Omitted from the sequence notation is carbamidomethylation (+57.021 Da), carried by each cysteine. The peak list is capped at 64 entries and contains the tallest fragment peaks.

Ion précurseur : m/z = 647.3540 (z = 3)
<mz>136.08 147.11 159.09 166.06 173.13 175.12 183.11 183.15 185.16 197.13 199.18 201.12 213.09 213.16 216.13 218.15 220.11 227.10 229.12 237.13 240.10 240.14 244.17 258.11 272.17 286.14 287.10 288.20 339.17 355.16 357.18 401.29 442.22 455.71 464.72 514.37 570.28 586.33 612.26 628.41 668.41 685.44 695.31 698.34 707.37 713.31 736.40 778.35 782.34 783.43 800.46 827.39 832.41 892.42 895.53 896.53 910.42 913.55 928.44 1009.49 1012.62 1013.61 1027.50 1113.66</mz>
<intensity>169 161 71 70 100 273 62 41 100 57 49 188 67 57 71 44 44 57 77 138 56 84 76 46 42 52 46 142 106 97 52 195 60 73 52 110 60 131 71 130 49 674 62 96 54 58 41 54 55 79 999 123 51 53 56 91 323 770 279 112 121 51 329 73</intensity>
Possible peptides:
1) KSPEQQETVLDGNLIIR	very strong
Mods: none
Monoisotopic mass: 1939.0375 Da
Error: +1.4 ppm
Cleavages seen: 13 of 16
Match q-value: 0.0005
From protein: Inter-alpha-trypsin inhibitor heavy chain H4 (ITIH4, Q14624)
Taxon: Homo sapiens
Marked peaks: 173.13 [internal-TV-CO], 175.12 [y1+], 183.11 [internal-TV-H2O], 185.16 [internal-VL-CO], 201.12 [internal-TV], 213.16 [internal-VL], 216.13 [b2+], 227.10 [internal-PE], 229.12 [internal-LD], 240.10 [internal-EQ-H2O], 258.11 [internal-EQ], 286.14 [internal-LDG], 287.10 [internal-DGN], 288.20 [y2+], 355.16 [internal-PEQ], 401.29 [y3+], 455.71 [b8-H2O++], 464.72 [b8++], 514.37 [y4+], 570.28 [b5+], 612.26 [internal-PEQQE], 628.41 [y5+], 668.41 [y6-NH3+], 685.44 [y6+], 698.34 [b6+], 713.31 [internal-PEQQET], 783.43 [y7-NH3+], 800.46 [y7+], 827.39 [b7+], 895.53 [y8-H2O+], 896.53 [y8-NH3+], 910.42 [b8-H2O+], 913.55 [y8+], 928.44 [b8+], 1009.49 [b9-H2O+], 1012.62 [y9+], 1027.50 [b9+], 1113.66 [y10+]

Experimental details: Origin (species): Homo sapiens. Recorded for this sample: material: wound fluid; clinical group: fingertip amputation wound; treatment: silicone finger cap. Digestion was done with trypsin. Mass spectrometer used: Q Exactive HF.